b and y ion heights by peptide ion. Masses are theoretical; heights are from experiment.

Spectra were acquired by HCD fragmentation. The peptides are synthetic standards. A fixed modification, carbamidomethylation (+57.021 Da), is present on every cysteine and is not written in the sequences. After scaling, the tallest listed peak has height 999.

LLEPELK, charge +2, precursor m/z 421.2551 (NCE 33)
147.113 170 y_1
227.175 310 b_2
243.650 10 y_4²⁺
260.197 549 y_2
356.218 20 b_3
389.239 90 y_3
486.292 999 y_4
582.313 30 b_5
615.335 280 y_5
728.419 240 y_6

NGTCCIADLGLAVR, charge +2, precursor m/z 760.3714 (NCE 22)
172.072 50 b_2
175.119 220 y_1
273.119 170 b_3
274.187 160 y_2
345.224 360 y_3
433.150 130 b_4
458.309 120 y_4
515.330 599 y_5
544.300 20 y_10²⁺
593.181 100 b_5
624.315 390 y_11²⁺
628.414 320 y_6
674.839 260 y_12²⁺
703.350 150 y_13²⁺
706.265 200 b_6
743.441 430 y_7
777.302 100 b_7
814.478 999 y_8
892.329 140 b_8
927.562 310 y_9
1005.413 120 b_9
1062.434 50 b_10
1087.593 360 y_10
1175.518 70 b_11
1246.555 40 b_12
1247.624 350 y_11
1345.624 60 b_13
1348.671 20 y_12

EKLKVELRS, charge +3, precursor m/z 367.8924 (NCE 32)
106.050 60 y_1
262.151 90 y_2
302.177 20 y_5²⁺
366.224 210 y_6²⁺
371.229 60 b_3
375.235 719 y_3
422.766 90 y_7²⁺
486.814 30 y_8²⁺
504.278 999 y_4
603.346 829 y_5
731.441 230 y_6
844.525 60 y_7

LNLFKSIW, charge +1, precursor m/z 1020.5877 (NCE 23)
205.097 20 y_1
228.134 40 b_2
341.218 150 b_3
488.287 200 b_4
533.308 200 y_4
616.382 200 b_5
680.377 100 y_5
703.414 400 b_6
793.461 60 y_6
816.498 999 b_7

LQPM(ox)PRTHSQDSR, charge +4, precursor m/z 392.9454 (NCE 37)
175.119 100 y_1
242.150 70 b_2
262.151 999 y_2
361.848 20 y_9³⁺
365.167 20 y_6²⁺
377.178 70 y_3
415.691 10 y_7²⁺
443.211 10 y_11³⁺
493.742 10 y_8²⁺
505.237 60 y_4
542.268 420 y_9²⁺
592.269 190 y_5
615.786 50 y_10²⁺
729.327 70 y_6
830.375 80 y_7

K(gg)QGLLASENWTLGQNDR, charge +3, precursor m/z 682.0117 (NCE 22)
175.119 30 y_1
290.146 20 y_2
351.680 70 y_6²⁺
363.219 10 b_6²⁺
371.204 50 b_2
402.204 70 y_7²⁺
404.189 90 y_3
406.735 10 b_7²⁺
471.256 20 b_8²⁺
495.244 80 y_8²⁺
528.278 70 b_9²⁺
532.247 120 y_4
541.309 50 b_4
552.265 50 y_9²⁺
589.269 999 y_5
616.786 10 y_10²⁺
621.317 200 b_10²⁺
654.393 70 b_5
660.302 20 y_11²⁺
671.841 200 b_11²⁺
695.821 20 y_12²⁺
702.353 589 y_6
725.430 140 b_6
728.383 100 b_12²⁺
752.363 20 y_13²⁺
756.894 30 b_13²⁺
803.401 579 y_7
812.462 50 b_7
820.923 20 b_14²⁺
901.445 10 y_16²⁺
941.505 80 b_8
989.480 110 y_8
1055.548 160 b_9
1103.523 50 y_9
1241.627 40 b_10
1342.675 20 b_11

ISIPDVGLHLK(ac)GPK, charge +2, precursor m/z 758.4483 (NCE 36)
147.113 80 y_1
201.123 380 b_2
244.166 150 y_2
301.187 320 y_3
417.763 20 y_7²⁺
446.274 150 y_8²⁺
471.293 529 y_4
495.808 470 y_9²⁺
553.322 180 y_10²⁺
584.377 490 y_5
601.848 799 y_11²⁺
658.390 20 y_12²⁺
721.436 649 y_6
834.520 170 y_7
891.541 749 y_8
932.520 10 b_9
990.609 490 y_9
1105.636 340 y_10
1202.689 999 y_11
1315.773 20 y_12
1402.805 10 y_13

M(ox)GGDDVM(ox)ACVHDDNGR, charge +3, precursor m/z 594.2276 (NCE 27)
175.119 42 y_1
205.064 312 b_2
262.086 62 b_3
346.183 104 y_3
357.152 166 y_6²⁺
377.113 83 b_4
406.686 62 y_7²⁺
461.210 83 y_4
486.701 146 y_8²⁺
492.139 83 b_5
522.220 416 y_9²⁺
576.237 166 y_5
591.208 42 b_6
595.737 999 y_10²⁺
645.272 479 y_11²⁺
702.785 375 y_12²⁺
713.296 250 y_6
718.250 21 b_13²⁺
760.299 333 y_13²⁺
788.809 500 y_14²⁺
809.280 42 b_8
812.365 104 y_7
817.320 645 y_15²⁺
1043.432 83 y_9
1190.468 42 y_10

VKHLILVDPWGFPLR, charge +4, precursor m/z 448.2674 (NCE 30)
175.119 190 y_1
193.132 180 y_3²⁺
228.171 30 b_2
266.666 40 y_4²⁺
288.203 70 y_2
296.202 50 b_5²⁺
352.745 50 b_6²⁺
365.230 40 b_3
385.256 859 y_3
402.279 60 b_7²⁺
436.742 10 y_7²⁺
459.792 210 b_8²⁺
478.314 120 b_4
508.319 40 b_9²⁺
532.324 170 y_4
589.346 999 y_5
591.398 80 b_5
629.869 40 b_11²⁺
704.482 60 b_6
775.425 40 y_6
803.550 60 b_7
918.577 100 b_8